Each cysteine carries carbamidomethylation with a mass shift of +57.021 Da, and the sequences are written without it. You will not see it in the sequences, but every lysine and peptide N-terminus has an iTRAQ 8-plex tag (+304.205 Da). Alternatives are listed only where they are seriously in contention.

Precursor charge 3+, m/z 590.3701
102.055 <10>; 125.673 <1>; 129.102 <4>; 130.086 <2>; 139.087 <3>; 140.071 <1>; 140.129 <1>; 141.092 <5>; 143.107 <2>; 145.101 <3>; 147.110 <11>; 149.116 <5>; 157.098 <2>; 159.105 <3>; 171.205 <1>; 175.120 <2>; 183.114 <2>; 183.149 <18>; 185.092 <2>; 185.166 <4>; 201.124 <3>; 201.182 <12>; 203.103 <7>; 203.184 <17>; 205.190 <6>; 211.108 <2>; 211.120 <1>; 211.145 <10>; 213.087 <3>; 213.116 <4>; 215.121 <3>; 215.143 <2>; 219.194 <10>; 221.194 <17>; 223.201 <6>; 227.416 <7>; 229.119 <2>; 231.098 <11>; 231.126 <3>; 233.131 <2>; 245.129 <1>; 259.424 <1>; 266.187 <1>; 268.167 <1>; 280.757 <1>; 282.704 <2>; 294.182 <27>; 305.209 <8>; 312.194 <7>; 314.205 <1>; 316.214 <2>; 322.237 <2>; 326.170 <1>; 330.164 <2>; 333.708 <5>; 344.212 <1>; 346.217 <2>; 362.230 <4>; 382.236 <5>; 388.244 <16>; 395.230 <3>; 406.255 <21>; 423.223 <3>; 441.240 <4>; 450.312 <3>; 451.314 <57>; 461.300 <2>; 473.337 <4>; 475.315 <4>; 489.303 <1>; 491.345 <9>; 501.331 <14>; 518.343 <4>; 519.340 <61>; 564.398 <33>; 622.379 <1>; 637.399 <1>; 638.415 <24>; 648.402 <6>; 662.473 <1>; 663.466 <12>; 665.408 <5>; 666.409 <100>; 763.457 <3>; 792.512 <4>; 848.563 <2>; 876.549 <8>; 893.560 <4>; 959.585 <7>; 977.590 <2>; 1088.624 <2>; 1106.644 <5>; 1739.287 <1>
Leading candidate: TLFPLTEVIK (99%)
Mods: only the fixed ones
Calculated mass: 1768.0960 Da
Precursor error: -4.2 ppm
Bond coverage: 9 of 9
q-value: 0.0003
Measured neutral mass: 1768.088 Da
Residues whose order the peaks leave open: none
Assignments:
mz,ion
451.314,y1
564.398,y2
282.704,y2^2
663.466,y3
792.512,y4
893.560,y5
406.255,b1
519.340,b2
666.409,b3
763.457,b4
876.549,b5
977.590,b6
1106.644,b7
388.244,y4-17^2
501.331,b2-18
648.402,b3-18
959.585,b6-18
1088.624,b7-18
491.345,a2
638.415,a3
183.149,int PL-28
201.124,int EV-28
203.103,int TE-28
211.108,int EV-18
211.145,int PL
213.087,int TE-18
229.119,int EV
231.098,int TE
245.129,int FP
330.164,int TEV
102.055,imm. E
305.209,tag ion

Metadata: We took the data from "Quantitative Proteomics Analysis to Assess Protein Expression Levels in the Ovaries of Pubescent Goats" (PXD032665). Derived from Capra hircus. Recorded for this sample: strain: Anhui white goat; material: ovary; itraq mix: prepubertal and pubertal ovaries. Peptides were produced with trypsin as the protease. Instrument = Q Exactive HF.